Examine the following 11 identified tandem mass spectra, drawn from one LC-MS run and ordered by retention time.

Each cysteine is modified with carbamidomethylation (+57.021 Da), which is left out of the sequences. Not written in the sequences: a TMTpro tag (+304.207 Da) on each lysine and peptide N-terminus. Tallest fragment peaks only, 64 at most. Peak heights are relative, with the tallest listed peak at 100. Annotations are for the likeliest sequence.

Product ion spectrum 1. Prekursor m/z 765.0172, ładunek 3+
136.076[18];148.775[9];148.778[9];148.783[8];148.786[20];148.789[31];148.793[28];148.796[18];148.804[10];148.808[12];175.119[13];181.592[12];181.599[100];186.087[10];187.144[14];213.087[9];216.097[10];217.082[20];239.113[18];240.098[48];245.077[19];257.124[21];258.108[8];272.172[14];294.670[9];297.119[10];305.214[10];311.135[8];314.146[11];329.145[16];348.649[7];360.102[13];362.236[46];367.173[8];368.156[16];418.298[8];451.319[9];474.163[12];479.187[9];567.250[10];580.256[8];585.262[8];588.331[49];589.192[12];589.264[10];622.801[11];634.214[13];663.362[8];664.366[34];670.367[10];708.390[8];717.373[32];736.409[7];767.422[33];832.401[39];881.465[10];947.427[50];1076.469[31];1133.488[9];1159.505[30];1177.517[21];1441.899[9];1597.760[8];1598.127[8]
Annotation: [(362.236, "b1"), (588.331, "b3"), (717.373, "b4"), (832.401, "b5"), (947.427, "b6"), (1076.469, "b7"), (1177.517, "b8"), (216.097, "y2-H2O"), (217.082, "y2-NH3"), (1159.505, "b8-H2O"), (311.135, "int QAE-H2O"), (314.146, "int QQG"), (329.145, "int QAE"), (360.102, "int EDD"), (305.214, "cleaved tag")]
Sequence: GPEEDDETIQAEQQQGQS
Confidence: 90%
Mods: only the fixed ones
Chemical formula: C86[13C]7H146N24[15N]2O41
Theoretical neutral mass: 2292.0314 Da
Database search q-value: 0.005
From protein: Evolutionarily conserved signaling intermediate in Toll pathway, mitochondrial (Ecsit, Q9QZH6)
Observed mass: 2292.030 Da
Order not fixed by the main ion series: P2-E3, I9-S18

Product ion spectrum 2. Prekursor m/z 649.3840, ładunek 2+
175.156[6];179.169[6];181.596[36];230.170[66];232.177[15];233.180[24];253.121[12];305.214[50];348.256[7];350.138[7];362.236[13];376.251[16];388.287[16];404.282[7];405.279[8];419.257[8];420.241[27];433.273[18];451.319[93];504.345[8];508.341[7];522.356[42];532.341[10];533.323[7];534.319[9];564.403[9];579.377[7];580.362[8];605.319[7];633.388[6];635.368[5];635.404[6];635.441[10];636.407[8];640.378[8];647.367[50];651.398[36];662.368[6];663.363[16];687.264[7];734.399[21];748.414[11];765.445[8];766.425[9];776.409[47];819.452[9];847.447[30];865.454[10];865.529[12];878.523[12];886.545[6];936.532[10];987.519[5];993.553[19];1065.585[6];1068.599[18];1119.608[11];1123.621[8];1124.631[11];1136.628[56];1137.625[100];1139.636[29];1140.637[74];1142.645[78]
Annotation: [(451.319, "y1"), (522.356, "y2"), (651.398, "y3"), (766.425, "y4"), (936.532, "y6"), (362.236, "b1"), (419.257, "b2"), (532.341, "b3"), (647.367, "b4"), (776.409, "b5"), (847.447, "b6"), (633.388, "y3-H2O"), (748.414, "y4-H2O"), (504.345, "a3"), (819.452, "a6"), (640.378, "precursor-H2O^2+"), (305.214, "cleaved tag")]
Sequence: GGLDEAK
Confidence: 99%
Mods: only the fixed ones
Chemical formula: C44[13C]14H98N10[15N]4O18
Theoretical neutral mass: 1296.7535 Da
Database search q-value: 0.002
From protein: Tetratricopeptide repeat protein 39C (Ttc39c, Q8VE09)
Observed mass: 1296.753 Da
Order not fixed by the main ion series: none

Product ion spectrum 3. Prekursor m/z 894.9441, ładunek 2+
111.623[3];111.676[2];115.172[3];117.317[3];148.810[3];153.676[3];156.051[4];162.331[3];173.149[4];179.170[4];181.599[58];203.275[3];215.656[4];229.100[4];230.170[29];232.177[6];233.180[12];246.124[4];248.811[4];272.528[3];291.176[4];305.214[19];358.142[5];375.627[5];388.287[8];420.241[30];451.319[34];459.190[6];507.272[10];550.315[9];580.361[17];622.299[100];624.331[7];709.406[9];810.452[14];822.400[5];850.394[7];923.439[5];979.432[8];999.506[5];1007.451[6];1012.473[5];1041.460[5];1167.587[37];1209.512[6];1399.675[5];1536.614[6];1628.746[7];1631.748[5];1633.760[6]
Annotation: [(451.319, "y1"), (580.361, "y2"), (709.406, "y3"), (810.452, "y4"), (1167.587, "y7"), (420.241, "b1"), (507.272, "b2"), (622.299, "b3"), (850.394, "b5"), (979.432, "b6"), (822.400, "a5"), (229.100, "int PM"), (358.142, "int PME"), (459.190, "int PMET"), (305.214, "cleaved tag")]
Sequence: DSDPMETEEK
Confidence: 99%
Mods: only the fixed ones
Chemical formula: C62[13C]14H123N13[15N]4O29S
Theoretical neutral mass: 1787.8744 Da
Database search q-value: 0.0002
From protein: 26S proteasome non-ATPase regulatory subunit 1 (Psmd1, Q3TXS7)
Observed mass: 1787.874 Da
Order not fixed by the main ion series: P4-M5

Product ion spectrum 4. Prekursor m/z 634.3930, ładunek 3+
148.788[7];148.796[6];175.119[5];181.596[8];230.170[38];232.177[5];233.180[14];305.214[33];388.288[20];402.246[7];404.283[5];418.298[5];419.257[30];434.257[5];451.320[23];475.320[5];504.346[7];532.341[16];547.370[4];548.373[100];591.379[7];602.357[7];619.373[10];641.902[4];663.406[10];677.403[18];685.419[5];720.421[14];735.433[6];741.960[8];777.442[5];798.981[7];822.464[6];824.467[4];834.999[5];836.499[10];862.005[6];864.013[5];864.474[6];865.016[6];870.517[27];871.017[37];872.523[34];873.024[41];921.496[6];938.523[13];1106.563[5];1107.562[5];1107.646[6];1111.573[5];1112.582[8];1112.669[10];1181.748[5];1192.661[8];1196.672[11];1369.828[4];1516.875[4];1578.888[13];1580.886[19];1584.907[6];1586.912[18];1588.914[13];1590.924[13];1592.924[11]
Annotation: [(451.320, "y1"), (548.373, "y2"), (1181.748, "y6"), (591.379, "y6^2+"), (641.902, "y7^2+"), (1369.828, "y8"), (685.419, "y8^2+"), (741.960, "y9^2+"), (419.257, "b1"), (532.341, "b2"), (619.373, "b3"), (720.421, "b4"), (777.442, "b5"), (864.474, "b6"), (921.496, "b7"), (677.403, "b8^2+"), (504.346, "a2"), (305.214, "cleaved tag")]
Sequence: NLSTGSGKPK
Confidence: 99%
Mods: only the fixed ones
Chemical formula: C65[13C]21H148N16[15N]6O24
Theoretical neutral mass: 1900.1563 Da
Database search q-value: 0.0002
From protein: Glycine N-acyltransferase (Glyat, Q91XE0)
Observed mass: 1900.157 Da
Order not fixed by the main ion series: none

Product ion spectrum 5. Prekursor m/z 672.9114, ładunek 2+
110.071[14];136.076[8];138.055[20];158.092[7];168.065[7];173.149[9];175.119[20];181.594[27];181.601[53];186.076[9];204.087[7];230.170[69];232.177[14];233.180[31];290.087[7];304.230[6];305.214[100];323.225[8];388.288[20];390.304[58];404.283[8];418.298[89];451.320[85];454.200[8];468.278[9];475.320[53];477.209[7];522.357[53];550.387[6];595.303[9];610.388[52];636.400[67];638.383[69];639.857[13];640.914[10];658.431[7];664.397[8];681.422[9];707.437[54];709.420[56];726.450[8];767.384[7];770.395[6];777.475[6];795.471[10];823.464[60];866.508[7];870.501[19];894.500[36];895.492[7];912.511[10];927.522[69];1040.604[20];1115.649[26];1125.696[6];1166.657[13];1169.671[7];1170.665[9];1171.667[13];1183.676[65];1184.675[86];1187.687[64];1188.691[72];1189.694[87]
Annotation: [(451.320, "y1"), (522.357, "y2"), (636.400, "y3"), (707.437, "y4"), (870.501, "y5"), (927.522, "y6"), (418.298, "b1"), (475.320, "b2"), (638.383, "b3"), (709.420, "b4"), (823.464, "b5"), (894.500, "b6"), (390.304, "a1"), (610.388, "a3"), (681.422, "a4"), (795.471, "a5"), (866.508, "a6"), (664.397, "precursor-NH3^2+"), (136.076, "Y immonium"), (305.214, "cleaved tag")]
Sequence: LGYANAK
Confidence: 99%
Mods: only the fixed ones
Chemical formula: C49[13C]14H103N11[15N]4O16
Theoretical neutral mass: 1343.8058 Da
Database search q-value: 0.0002
Observed mass: 1343.808 Da
Order not fixed by the main ion series: none

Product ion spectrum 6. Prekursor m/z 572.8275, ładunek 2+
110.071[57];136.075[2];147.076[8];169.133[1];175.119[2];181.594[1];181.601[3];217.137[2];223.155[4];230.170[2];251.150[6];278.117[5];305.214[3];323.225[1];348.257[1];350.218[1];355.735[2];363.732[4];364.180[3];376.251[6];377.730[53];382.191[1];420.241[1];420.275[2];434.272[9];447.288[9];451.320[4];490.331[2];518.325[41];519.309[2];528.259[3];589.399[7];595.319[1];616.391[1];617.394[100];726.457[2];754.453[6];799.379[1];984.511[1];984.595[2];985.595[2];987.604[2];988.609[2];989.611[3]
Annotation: [(147.076, "y1"), (278.117, "y2"), (528.259, "y4"), (376.251, "b1"), (447.288, "b2"), (518.325, "b3"), (617.394, "b4"), (754.453, "b5"), (377.730, "b5^2+"), (434.272, "b6^2+"), (348.257, "a1"), (490.331, "a3"), (589.399, "a4"), (726.457, "a5"), (223.155, "int HL-CO"), (251.150, "int HL"), (350.218, "int VHL"), (382.191, "int HLM"), (110.071, "H immonium"), (305.214, "cleaved tag")]
Sequence: AAAVHLMQ
Confidence: 99%
Mods: only the fixed ones
Chemical formula: C44[13C]7H86N12[15N]2O13S
Theoretical neutral mass: 1143.6395 Da
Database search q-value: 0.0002
From protein: Tetratricopeptide repeat protein 38 (Ttc38, A3KMP2)
Observed mass: 1143.640 Da
Order not fixed by the main ion series: none

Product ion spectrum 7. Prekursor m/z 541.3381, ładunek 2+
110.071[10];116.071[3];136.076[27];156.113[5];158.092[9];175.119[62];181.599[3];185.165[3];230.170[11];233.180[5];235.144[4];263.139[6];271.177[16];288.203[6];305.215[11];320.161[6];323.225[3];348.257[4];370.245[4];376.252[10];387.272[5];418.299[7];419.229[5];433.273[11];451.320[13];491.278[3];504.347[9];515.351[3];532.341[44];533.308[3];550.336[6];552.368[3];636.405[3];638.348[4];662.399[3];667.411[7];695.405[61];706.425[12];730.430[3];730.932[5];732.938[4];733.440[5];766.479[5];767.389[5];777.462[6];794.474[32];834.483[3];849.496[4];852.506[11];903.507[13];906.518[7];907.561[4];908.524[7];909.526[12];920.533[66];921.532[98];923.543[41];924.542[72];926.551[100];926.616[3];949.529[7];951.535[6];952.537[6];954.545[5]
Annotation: [(175.119, "y1"), (288.203, "y2"), (387.272, "y3"), (550.336, "y4"), (706.425, "y6"), (376.252, "b1"), (433.273, "b2"), (532.341, "b3"), (695.405, "b4"), (794.474, "b5"), (907.561, "b6"), (158.092, "y1-NH3"), (271.177, "y2-NH3"), (370.245, "y3-NH3"), (533.308, "y4-NH3"), (348.257, "a1"), (504.347, "a3"), (667.411, "a4"), (766.479, "a5"), (320.161, "int GVY"), (419.229, "int GVYV"), (136.076, "Y immonium"), (305.215, "cleaved tag")]
Sequence: AGVYVLR
Confidence: 99%
Mods: only the fixed ones
Chemical formula: C44[13C]7H85N11[15N]2O12
Theoretical neutral mass: 1080.6616 Da
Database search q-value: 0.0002
Observed mass: 1080.662 Da
Order not fixed by the main ion series: none

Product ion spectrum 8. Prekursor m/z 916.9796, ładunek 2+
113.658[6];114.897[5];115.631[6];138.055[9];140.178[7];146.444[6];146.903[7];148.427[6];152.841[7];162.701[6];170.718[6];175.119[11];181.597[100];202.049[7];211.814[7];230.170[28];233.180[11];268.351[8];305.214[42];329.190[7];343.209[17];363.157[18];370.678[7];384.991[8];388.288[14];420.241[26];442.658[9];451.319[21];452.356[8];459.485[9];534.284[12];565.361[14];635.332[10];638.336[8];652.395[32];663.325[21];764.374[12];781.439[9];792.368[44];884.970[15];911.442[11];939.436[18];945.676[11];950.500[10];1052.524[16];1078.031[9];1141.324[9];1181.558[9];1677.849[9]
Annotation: [(451.319, "y1"), (565.361, "y2"), (652.395, "y3"), (781.439, "y4"), (420.241, "b1"), (534.284, "b2"), (663.325, "b3"), (792.368, "b4"), (939.436, "b5"), (1052.524, "b6"), (1181.558, "b7"), (635.332, "a3"), (764.374, "a4"), (911.442, "a5"), (305.214, "cleaved tag")]
Sequence: DNEEFLESNK
Confidence: 99%
Mods: only the fixed ones
Chemical formula: C67[13C]14H127N15[15N]4O28
Theoretical neutral mass: 1831.9449 Da
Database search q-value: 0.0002
From protein: Ceruloplasmin (Cp, Q61147)
Observed mass: 1831.945 Da
Order not fixed by the main ion series: none

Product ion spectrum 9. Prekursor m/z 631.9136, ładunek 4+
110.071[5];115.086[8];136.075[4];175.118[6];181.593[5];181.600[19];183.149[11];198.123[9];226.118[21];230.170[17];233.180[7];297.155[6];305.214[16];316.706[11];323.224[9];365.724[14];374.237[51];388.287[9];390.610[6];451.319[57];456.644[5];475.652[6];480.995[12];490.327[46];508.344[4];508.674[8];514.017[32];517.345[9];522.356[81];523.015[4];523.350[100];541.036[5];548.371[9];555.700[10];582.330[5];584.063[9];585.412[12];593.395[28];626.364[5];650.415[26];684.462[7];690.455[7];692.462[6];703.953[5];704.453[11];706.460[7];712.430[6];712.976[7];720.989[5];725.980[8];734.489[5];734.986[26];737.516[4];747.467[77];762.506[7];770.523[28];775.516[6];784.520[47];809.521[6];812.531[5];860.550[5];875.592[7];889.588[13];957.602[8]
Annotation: [(451.319, "y1"), (522.356, "y2"), (650.415, "y3"), (747.467, "y4"), (374.237, "y4^2+"), (860.550, "y5"), (957.602, "y6"), (737.516, "b1"), (585.412, "b2^2+"), (390.610, "b2^3+"), (684.462, "b4^2+"), (456.644, "b4^3+"), (734.986, "b5^2+"), (490.327, "b5^3+"), (784.520, "b6^2+"), (523.350, "b6^3+"), (555.700, "b7^3+"), (889.588, "b8^2+"), (593.395, "b8^3+"), (365.724, "y4-NH3^2+"), (725.980, "b5-H2O^2+"), (775.516, "b6-H2O^2+"), (198.123, "int PQ-CO"), (226.118, "int PQ"), (297.155, "int PQA"), (305.214, "cleaved tag")]
Sequence: KKPTTVPLPQAK
Confidence: 99%
Mods: only the fixed ones
Chemical formula: C92[13C]28H206N20[15N]8O28
Theoretical neutral mass: 2523.6259 Da
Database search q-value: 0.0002
From protein: Translocation protein SEC63 homolog (Sec63, Q8VHE0)
Observed mass: 2523.625 Da
Order not fixed by the main ion series: P3-T4

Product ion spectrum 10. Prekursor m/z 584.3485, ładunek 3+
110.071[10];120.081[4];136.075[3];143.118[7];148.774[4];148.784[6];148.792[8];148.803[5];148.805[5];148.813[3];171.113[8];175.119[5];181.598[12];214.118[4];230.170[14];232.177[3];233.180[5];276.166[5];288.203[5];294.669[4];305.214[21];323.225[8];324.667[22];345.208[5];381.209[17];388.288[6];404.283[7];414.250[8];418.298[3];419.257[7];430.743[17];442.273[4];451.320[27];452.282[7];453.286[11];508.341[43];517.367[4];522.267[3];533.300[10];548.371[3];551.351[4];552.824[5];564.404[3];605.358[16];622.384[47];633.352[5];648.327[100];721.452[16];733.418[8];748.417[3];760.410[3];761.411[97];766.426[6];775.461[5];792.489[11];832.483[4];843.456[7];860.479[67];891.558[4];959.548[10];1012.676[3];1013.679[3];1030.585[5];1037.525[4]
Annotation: [(451.320, "y1"), (508.341, "y2"), (622.384, "y3"), (721.452, "y4"), (792.489, "y5"), (891.558, "y6"), (419.257, "b1"), (533.300, "b2"), (648.327, "b3"), (761.411, "b4"), (860.479, "b5"), (959.548, "b6"), (1030.585, "b7"), (605.358, "y3-NH3"), (775.461, "y5-NH3"), (843.456, "b5-NH3"), (733.418, "a4"), (832.483, "a5"), (143.118, "int VA-CO"), (171.113, "int VA"), (214.118, "int VN"), (305.214, "cleaved tag")]
Sequence: NNDLVVAVNGK
Confidence: 99%
Mods: only the fixed ones
Chemical formula: C64[13C]14H133N17[15N]4O23
Theoretical neutral mass: 1750.0234 Da
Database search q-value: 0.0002
From protein: Na(+)/H(+) exchange regulatory cofactor NHE-RF3 (Pdzk1, Q9JIL4)
Observed mass: 1750.024 Da
Order not fixed by the main ion series: none

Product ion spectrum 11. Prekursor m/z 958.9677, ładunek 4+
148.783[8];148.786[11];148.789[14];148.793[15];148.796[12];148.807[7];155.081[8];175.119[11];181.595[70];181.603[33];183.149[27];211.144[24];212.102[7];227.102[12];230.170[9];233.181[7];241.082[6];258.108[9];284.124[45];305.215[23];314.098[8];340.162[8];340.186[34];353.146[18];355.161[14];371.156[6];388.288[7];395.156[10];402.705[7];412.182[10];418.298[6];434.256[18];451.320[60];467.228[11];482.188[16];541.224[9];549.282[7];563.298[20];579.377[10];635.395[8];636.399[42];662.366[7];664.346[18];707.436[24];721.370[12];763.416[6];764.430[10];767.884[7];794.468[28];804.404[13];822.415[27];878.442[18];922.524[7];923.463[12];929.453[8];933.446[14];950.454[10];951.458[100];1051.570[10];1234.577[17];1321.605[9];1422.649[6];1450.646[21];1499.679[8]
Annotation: [(451.320, "y1"), (579.377, "y2"), (636.399, "y3"), (707.436, "y4"), (794.468, "y5"), (922.524, "y6"), (1051.570, "y7"), (767.884, "y11^2+"), (434.256, "b1"), (563.298, "b2"), (664.346, "b3"), (721.370, "b4"), (822.415, "b5"), (951.458, "b6"), (1234.577, "b9"), (1321.605, "b10"), (1450.646, "b11"), (804.404, "b5-H2O"), (933.446, "b6-H2O"), (923.463, "a6"), (1422.649, "a11"), (155.081, "int GP"), (183.149, "int PL-CO"), (211.144, "int PL"), (212.102, "int GGP"), (227.102, "int EP"), (258.108, "int EQ"), (284.124, "int PAD"), (340.186, "int EPL"), (355.161, "int PEQ"), (371.156, "int PADS"), (412.182, "int GPEQ"), (305.215, "cleaved tag")]
Sequence: EETGTEPADSEPLELGGPGAGPEQEEQSAGQK
Confidence: 99%
Mods: only the fixed ones
Chemical formula: C148[13C]14H256N38[15N]4O64
Theoretical neutral mass: 3831.8420 Da
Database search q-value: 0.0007
From protein: Hypoxia up-regulated protein 1 (Hyou1, Q9JKR6)
Observed mass: 3831.842 Da
Order not fixed by the main ion series: P7-D9, P12-G21, P22-E25

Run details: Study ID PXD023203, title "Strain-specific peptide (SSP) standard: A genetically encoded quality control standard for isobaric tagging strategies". Organism(s): Mus musculus. A TMTpro 16-plex reference sample built from liver proteomes of eight genetically divergent mouse strains serves as a standard to measure reporter-ion interference, using peptides carrying strain-specific missense variants. The same mixed standard was injected in triplicate with three acquisition methods (high-resolution MS2, SPS-MS3, real-time-search MS3), each with and without FAIMS ion mobility. Mouse liver proteins digested with trypsin, peptides labelled with TMTpro 16-plex, pooled 1:1 across channels, C18 SPE; Orbitrap Eclipse LC-MS with hrMS2, SPS-MS3 or RTS-MS3 acquisition, with or without FAIMS. Conditions of this sample: material: liver; mixed channels: liver from 8 mouse strains (129S1/SvImJ, A/J, C57BL/6J, CAST/EiJ, NOD/ShiLtJ, NZO/HlLtJ, PWK/PhJ, WSB/EiJ). Proteins were cut into peptides with trypsin. Acquisition details: instrument Orbitrap Eclipse, fragmentation HCD.